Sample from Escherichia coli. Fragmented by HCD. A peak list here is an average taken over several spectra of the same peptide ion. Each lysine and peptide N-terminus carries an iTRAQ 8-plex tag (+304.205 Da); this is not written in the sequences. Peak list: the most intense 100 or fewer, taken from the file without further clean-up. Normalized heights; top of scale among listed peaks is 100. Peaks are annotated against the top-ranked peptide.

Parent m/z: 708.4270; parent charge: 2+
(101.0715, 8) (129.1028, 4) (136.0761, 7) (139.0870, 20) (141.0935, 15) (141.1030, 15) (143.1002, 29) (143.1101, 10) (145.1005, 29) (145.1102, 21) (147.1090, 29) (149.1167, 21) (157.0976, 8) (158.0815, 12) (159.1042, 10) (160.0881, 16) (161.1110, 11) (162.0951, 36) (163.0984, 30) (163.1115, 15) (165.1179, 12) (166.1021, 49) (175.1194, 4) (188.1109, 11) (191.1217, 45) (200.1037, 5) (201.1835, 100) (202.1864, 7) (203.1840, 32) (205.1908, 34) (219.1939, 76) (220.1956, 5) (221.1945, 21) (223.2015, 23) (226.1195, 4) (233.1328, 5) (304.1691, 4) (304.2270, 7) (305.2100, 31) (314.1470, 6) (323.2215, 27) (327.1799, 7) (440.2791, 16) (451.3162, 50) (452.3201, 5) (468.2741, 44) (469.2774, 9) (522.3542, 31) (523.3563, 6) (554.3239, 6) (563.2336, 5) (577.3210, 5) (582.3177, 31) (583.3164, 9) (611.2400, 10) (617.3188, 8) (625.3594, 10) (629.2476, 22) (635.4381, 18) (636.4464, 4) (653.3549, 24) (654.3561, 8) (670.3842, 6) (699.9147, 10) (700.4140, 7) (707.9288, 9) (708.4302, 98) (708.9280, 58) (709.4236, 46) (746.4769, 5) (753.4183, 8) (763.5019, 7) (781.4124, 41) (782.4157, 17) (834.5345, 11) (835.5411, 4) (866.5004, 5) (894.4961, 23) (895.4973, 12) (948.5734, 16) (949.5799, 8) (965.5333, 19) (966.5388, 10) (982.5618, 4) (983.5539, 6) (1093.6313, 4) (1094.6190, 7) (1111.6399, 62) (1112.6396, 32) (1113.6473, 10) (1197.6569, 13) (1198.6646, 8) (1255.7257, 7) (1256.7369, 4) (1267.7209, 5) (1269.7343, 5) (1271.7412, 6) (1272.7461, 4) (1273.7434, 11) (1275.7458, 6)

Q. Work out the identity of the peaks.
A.
mz,ion
451.3162,y1 +K
522.3542,y2 +A
635.4381,y3 +L
763.5019,y4 +Q
834.5345,y5 +A
948.5734,y6 +N
468.2741,b1 +Y
582.3177,b2 +N
653.3549,b3 +A
781.4124,b4 +Q
894.4961,b5 +L
965.5333,b6 +A
746.4769,y4-NH3
440.2791,a1
554.3239,a2
625.3594,a3
753.4183,a4
866.5004,a5
699.9147,p-NH3++
708.4302,p++
314.1470,internal NAQ
101.0715,immonium Q
136.0761,immonium Y
305.2100,whole tag
452.3201,y1 M+1
469.2774,b1 M+1
523.3563,y2 M+1
583.3164,b2 M+1
636.4464,y3 M+1
654.3561,b3 M+1
700.4140,p-NH3++ M+1
708.9280,p++ M+1
709.4236,p++ M+2
782.4157,b4 M+1
835.5411,y5 M+1
895.4973,b5 M+1
949.5799,y6 M+1
966.5388,b6 M+1

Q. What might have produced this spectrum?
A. YNAQLAK [0.99]

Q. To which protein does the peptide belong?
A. PTS system mannose-specific EIIAB component (manX, P69797), residues 49 to 55.

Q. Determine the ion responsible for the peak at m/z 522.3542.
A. At m/z 522.3542 the ion is y2, which denotes the last 2 residues (AK), charge 1+.

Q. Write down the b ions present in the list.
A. b1, b2, b3, b4, b5 and b6.

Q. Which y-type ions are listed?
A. y1, y2, y3, y4, y5 and y6.